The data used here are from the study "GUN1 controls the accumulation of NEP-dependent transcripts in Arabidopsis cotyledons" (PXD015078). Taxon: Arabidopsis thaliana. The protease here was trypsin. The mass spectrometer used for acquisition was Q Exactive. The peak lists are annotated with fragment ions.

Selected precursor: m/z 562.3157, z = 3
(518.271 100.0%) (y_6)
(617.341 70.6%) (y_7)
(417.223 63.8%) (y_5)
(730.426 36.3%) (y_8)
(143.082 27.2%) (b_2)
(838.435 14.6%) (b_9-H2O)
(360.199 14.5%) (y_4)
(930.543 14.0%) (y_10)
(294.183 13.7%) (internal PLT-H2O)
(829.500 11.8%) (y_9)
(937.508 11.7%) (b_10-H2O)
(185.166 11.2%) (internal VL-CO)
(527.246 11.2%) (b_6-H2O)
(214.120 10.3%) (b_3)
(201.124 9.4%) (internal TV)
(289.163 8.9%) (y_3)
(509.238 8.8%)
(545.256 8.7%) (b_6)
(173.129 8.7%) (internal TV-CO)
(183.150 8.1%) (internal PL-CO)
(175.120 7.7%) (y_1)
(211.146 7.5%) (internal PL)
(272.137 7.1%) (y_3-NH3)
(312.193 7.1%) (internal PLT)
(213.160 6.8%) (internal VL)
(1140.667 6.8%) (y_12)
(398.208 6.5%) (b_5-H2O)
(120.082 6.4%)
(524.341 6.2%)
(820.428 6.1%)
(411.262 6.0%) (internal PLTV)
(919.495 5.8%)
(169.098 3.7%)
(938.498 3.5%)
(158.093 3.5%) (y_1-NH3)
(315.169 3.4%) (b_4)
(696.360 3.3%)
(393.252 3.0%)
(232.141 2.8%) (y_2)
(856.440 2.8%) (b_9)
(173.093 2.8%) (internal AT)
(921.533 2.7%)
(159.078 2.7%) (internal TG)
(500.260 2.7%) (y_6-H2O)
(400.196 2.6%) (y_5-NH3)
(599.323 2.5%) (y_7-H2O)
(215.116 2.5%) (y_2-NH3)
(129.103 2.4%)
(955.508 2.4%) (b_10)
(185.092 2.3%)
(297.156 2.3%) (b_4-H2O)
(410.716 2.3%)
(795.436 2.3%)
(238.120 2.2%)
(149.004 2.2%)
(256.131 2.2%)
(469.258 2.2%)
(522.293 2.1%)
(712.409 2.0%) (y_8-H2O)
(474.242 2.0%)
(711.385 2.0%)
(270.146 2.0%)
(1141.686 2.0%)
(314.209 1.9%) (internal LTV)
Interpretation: AAATTEPLTVLVTGAGGR
Match confidence: 99%
Modified residues: none | Elemental formula: C72H125N21O25 | Calculated mass: 1683.9155 Da | Error: +5.8 ppm | Explained intensity: 88% | Bond coverage: 14 of 17 | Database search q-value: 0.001 | Measured neutral mass: 1683.925 Da | Stretches of unproven order: T5-E6, P7-L8